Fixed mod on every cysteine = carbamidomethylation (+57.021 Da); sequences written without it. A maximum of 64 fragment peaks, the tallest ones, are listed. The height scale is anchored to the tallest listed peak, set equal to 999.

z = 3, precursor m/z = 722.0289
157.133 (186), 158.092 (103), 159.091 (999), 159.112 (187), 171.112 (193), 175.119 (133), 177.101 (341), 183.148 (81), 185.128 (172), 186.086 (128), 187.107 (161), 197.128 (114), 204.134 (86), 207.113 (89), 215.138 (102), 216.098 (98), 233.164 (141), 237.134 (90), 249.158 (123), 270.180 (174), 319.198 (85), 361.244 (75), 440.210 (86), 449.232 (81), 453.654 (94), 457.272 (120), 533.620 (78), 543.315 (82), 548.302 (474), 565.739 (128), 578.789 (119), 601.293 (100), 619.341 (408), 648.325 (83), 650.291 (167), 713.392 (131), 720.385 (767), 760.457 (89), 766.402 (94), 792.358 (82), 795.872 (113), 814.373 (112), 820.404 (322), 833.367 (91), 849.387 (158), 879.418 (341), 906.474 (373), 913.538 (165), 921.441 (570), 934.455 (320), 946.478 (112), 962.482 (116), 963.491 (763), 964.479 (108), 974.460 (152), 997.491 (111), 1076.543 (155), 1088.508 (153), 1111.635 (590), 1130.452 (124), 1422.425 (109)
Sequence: VSDKIECAANLGWTAGTAATK
Match probability: 99%
Other candidates: none in contention
PTMs: only the fixed ones
Elemental formula: C92H150N26O32S
Mass error: +0.9 ppm
Backbone bonds with an ion: 10 of 20
Observed mass: 2163.065 Da
Order not fixed by the main ion series: V1-S2, D3-I5, E6-A9, G16-A18, A19-K21
Interpreted peaks:
159.091	immonium W
720.385	y8
963.491	y10
548.302	y6
619.341	y7
906.474	y9
879.418	b17-17^2
171.112	int LG
159.112	a2
187.107	b2
1088.508	b10
974.460	b9
186.086	int AN
946.478	y10-17
814.373	b7-18
158.092	int AN-28
601.293	b11^2
319.198	y3
543.315	b5

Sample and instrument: The sample was obtained from Trichoplax sp. H2. Experimental condition: material: whole animals. Cleaved with trypsin. Setup: Q Exactive, HCD.